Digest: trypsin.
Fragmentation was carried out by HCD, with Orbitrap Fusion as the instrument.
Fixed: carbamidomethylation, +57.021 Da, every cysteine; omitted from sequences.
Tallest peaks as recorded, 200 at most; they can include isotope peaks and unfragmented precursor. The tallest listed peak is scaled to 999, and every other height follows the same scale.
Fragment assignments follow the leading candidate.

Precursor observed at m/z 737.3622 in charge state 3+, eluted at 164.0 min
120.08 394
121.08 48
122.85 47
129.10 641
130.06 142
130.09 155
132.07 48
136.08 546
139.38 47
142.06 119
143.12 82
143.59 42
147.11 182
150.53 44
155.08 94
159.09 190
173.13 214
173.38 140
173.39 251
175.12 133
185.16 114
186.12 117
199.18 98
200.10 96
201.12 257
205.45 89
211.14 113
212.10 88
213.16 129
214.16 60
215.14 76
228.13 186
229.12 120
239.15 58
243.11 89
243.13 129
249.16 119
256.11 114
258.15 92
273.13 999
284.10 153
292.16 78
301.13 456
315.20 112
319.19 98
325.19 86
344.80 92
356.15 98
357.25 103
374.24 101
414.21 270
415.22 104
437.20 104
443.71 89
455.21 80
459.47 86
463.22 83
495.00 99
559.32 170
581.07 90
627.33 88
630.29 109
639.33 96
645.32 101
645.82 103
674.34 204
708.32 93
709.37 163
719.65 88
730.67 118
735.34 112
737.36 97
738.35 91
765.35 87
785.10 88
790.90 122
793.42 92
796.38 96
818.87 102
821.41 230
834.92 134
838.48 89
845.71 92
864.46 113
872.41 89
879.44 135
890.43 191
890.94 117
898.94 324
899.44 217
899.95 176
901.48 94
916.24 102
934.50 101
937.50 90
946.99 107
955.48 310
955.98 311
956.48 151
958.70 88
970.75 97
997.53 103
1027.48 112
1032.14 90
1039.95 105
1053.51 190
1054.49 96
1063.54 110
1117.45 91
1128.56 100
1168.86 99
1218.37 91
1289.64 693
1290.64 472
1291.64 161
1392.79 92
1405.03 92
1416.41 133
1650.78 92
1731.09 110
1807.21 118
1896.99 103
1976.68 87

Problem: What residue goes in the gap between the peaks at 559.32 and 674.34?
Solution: Observed difference: 115.02. Matching residue: aspartate (D). Residue mass: 115.03.

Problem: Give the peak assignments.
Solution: 147.11 = y_1 +K, 374.24 = y_4 +GAV, 559.32 = y_6 +AN, 674.34 = y_7 +D, 821.41 = y_8 +F, 934.50 = y_9 +L, 1063.54 = y_10 +E, 1289.64 = y_12 +PE, 645.32 = y_12^2, 709.37 = y_13^2 +K, 790.90 = y_14^2 +Y, 898.94 = y_16^2 +ES, 955.48 = y_17^2 +L, 301.13 = b_2 +NW, 414.21 = b_3 +L, 630.29 = b_5 +ES, 129.10 = y_1-H2O, 130.09 = y_1-NH3, 890.43 = y_16-NH3^2, 284.10 = b_2-NH3, 273.13 = a_2, 737.36 = precursor^3, 215.14 = int(LE-CO), 228.13 = int(GAV), 243.11 = int(ANG), 243.13 = int(LE), 292.16 = int(YK), 356.15 = int(PEE), 120.08 = imm. F, 136.08 = imm. Y, 159.09 = imm. W, 121.08 = imm. F iso1, 415.22 = b_3 iso1, 645.82 = y_12^2 iso1, 899.44 = y_16^2 iso1, 899.95 = y_16^2 iso2, 955.98 = y_17^2 iso1, 956.48 = y_17^2 iso2, 1290.64 = y_12 iso1, 1291.64 = y_12 iso2

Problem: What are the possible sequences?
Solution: NWLESYKPEELFDANGAVK (0.99)

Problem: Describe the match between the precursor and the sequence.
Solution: m/z calculated: 737.3637. Resulting error: -2.0 ppm.